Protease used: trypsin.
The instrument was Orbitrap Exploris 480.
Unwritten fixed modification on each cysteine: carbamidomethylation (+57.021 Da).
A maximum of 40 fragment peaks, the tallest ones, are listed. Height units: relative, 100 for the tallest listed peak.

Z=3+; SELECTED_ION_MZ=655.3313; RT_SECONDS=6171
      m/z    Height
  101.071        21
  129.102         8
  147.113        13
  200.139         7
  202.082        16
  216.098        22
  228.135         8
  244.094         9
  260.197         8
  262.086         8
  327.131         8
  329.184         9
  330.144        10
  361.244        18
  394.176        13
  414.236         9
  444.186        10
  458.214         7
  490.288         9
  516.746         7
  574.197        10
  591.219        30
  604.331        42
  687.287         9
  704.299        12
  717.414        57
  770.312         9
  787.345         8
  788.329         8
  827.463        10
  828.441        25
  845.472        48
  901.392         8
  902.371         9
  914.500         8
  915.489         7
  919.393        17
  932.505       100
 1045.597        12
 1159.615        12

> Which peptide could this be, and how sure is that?
SNQNM[Oxidation]LTNLSQLNETLK (prob. 99%)

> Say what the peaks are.
101.071 (immonium Q) | 129.102 (y1-18) | 147.113 (y1) | 200.139 (int NL-28) | 202.082 (b2) | 216.098 (int TN) | 228.135 (int NL) | 244.094 (int NE) | 260.197 (y2) | 262.086 (int NM[Oxidation]) | 329.184 (int LTN) | 330.144 (b3) | 361.244 (y3) | 414.236 (y7-18^2+) | 444.186 (b4) | 490.288 (y4) | 574.197 (b5-17) | 591.219 (b5) | 604.331 (y5) | 704.299 (b6) | 717.414 (y6) | 787.345 (b7-18) | 788.329 (b7-17) | 827.463 (y7-18) | 828.441 (y7-17) | 845.472 (y7) | 902.371 (b8-17) | 914.500 (y8-18) | 919.393 (b8) | 932.505 (y8) | 1045.597 (y9)

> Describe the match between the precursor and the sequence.
+2.0 ppm, based on a calculated m/z of 655.3300.

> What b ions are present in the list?
b2, b3, b4, b5, b6 and b8.